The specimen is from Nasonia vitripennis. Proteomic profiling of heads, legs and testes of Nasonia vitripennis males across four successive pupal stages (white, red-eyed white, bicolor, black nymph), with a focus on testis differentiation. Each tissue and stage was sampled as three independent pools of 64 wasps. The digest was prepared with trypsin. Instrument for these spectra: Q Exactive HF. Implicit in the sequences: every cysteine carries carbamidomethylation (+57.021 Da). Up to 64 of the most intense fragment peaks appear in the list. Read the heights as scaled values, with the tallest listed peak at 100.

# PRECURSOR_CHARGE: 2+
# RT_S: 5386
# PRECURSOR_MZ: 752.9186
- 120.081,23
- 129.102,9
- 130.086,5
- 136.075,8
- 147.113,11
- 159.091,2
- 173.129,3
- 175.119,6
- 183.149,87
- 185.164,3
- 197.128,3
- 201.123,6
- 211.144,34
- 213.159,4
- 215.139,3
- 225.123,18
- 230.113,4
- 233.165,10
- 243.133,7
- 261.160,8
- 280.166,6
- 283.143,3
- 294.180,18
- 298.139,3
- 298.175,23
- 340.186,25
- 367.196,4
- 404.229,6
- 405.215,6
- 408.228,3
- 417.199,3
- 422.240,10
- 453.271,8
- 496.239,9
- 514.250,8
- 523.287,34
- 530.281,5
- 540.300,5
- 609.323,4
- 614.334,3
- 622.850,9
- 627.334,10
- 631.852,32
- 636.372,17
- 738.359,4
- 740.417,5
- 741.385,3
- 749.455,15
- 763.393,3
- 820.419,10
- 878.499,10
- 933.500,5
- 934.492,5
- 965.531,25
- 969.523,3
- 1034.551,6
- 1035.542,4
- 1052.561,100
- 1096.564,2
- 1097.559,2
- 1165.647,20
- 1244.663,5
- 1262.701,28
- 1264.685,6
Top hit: (+42.01)-SLPISSELLTQFK
How sure: 99%
Runners-up: -
PTMs: acetylation on the N-terminus; Chemical formula: C69H113N15O22; Calculated monoisotopic mass: 1503.8185 Da; Explained intensity: 84%; Cleavages seen: 11 of 12; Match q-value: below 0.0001; Protein's organism: Nasonia vitripennis; Observed mass: 1503.823 Da; Residues whose order the peaks leave open: S1-L2
Peak identities: {"y1": 147.113, "y2": 294.180, "y3": 422.240, "y4": 523.287, "y5": 636.372, "y6": 749.455, "y7": 878.499, "y8": 965.531, "y9": 1052.561, "y10": 1165.647, "y11": 1262.701, "y11++": 631.852, "b2": 243.133, "b3": 340.186, "b4": 453.271, "b5": 540.300, "b6": 627.334, "y1-H2O": 129.102, "y1-NH3": 130.086, "y3-H2O": 404.229, "y3-NH3": 405.215, "y9-H2O": 1034.551, "y9-NH3": 1035.542, "y11-H2O++": 622.850, "b2-H2O": 225.123, "b6-H2O": 609.323, "b7-H2O": 738.359, "a2": 215.139, "int IS-CO": 173.129, "int LP-CO": 183.149, "int IS": 201.123, "int LP": 211.144, "int TQ": 230.113, "int PIS-H2O": 280.166, "int PIS": 298.175, "int ISSE": 417.199, "int PISSE": 514.250, "F immonium": 120.081}
Another precursor seems to contribute: LFFYLGPYQEVK, 2+, precursor 752.40. Ions: b2 261.160, b3 408.228, y6 763.393, y7 820.419, y8 933.500, y9 1096.564